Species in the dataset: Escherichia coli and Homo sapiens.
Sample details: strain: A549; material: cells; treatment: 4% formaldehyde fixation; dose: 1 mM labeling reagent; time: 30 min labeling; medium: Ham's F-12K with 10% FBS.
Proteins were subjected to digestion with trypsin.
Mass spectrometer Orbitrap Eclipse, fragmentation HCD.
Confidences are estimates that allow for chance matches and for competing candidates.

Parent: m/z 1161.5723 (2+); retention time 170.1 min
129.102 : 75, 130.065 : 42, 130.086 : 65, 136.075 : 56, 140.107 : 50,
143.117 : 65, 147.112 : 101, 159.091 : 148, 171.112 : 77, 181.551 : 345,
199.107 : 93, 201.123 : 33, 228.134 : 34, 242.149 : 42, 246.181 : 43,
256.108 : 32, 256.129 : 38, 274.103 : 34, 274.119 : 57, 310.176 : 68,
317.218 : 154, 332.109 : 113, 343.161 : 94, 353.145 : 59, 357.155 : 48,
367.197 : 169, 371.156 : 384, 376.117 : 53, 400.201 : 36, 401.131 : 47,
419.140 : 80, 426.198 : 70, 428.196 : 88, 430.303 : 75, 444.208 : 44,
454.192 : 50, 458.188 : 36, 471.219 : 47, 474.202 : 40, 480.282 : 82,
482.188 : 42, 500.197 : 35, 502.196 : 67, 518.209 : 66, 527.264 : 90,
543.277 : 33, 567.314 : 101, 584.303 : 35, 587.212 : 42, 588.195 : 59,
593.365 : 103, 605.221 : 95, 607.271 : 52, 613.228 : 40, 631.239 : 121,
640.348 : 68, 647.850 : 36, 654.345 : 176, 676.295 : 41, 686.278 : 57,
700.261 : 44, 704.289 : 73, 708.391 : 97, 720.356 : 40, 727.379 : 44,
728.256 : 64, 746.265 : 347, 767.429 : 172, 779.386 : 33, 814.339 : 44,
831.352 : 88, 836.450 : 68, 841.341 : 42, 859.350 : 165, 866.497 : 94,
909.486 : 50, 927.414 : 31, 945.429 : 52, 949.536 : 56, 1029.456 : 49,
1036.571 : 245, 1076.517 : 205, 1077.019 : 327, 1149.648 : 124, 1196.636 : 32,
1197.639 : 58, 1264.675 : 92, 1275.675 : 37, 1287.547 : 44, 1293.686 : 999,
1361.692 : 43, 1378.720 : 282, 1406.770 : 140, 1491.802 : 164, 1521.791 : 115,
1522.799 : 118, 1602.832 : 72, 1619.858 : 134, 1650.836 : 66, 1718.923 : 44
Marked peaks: y1-H2O (129.102), y1-NH3 (130.086), immonium Y (136.075), a2 (143.117), y1 (147.112), b2 (171.112), PTG internal (256.129), TGD internal (274.103), y2 (310.176), y3 (367.197), PTGD internal (371.156), DME internal (376.117), LPC[Carbamidomethyl]G internal (428.196), y4 (480.282), PTGDM internal (502.196), PC[Carbamidomethyl]GLV internal (527.264), y5 (567.314), PTGDME internal (631.239), PC[Carbamidomethyl]GLVL internal (640.348), y6 (654.345), y7 (767.429), y8 (866.497), b10 (1029.456), y20^2 (1076.517), y20^2 M+1 (1077.019), y11 (1196.636), y12-H2O (1275.675), y12 (1293.686), y13 (1406.770), y14 (1521.791), y14 M+1 (1522.799), y15 (1650.836)
Sequence: AVPTGDMEDLPC[Carbamidomethyl]GLVLSSIGYK
Estimated confidence: 99%
Other candidates: none close
Formula: C101H164N24O34S2 | Monoisotopic mass: 2321.1283 Da | Explained intensity: 45% | Bond coverage: 14 of 21 | Protein match: NADPH:adrenodoxin oxidoreductase, mitochondrial (FDXR, P22570) | Neutral mass: 2321.130 Da | Residues the ladder does not order: A1-V2, P3-M7, C12-L14